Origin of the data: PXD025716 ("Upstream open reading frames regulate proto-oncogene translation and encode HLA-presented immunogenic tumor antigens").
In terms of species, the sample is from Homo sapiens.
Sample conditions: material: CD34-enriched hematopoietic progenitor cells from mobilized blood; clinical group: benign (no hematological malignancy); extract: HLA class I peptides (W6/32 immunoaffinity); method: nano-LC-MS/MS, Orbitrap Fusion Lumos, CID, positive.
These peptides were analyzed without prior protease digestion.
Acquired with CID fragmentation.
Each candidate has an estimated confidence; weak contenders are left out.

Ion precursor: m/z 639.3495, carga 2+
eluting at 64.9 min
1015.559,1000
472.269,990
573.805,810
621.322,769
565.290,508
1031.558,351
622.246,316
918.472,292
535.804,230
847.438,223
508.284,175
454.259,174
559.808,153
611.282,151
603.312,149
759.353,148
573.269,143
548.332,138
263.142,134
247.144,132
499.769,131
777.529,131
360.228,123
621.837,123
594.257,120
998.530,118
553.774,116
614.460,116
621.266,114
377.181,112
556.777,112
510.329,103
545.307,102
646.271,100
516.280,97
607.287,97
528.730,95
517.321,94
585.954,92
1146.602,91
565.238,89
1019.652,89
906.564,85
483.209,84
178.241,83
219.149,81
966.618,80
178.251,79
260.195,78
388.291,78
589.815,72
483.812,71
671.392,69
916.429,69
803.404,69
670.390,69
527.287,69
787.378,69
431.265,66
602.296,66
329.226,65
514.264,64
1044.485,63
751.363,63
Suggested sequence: VFLANKDNLMI - 99%
Modifications: none; Chemical formula: C58H96N14O16S; Explained intensity: 41%; Protein: TRAF3-interacting JNK-activating modulator (TRAF3IP3, Q9Y228); Position in protein: 541-551
Marked peaks:
219.149	a2
247.144	b2
263.142	y2
360.228	b3
431.265	b4
499.769	b9-NH3 2+
508.284	b9 2+
516.280	y9 2+
545.307	b5
565.290	b10-NH3 2+
573.805	b10 2+
589.815	y10 2+
847.438	y7
918.472	y8
998.530	b9-NH3
1015.559	b9
1031.558	y9
1146.602	b10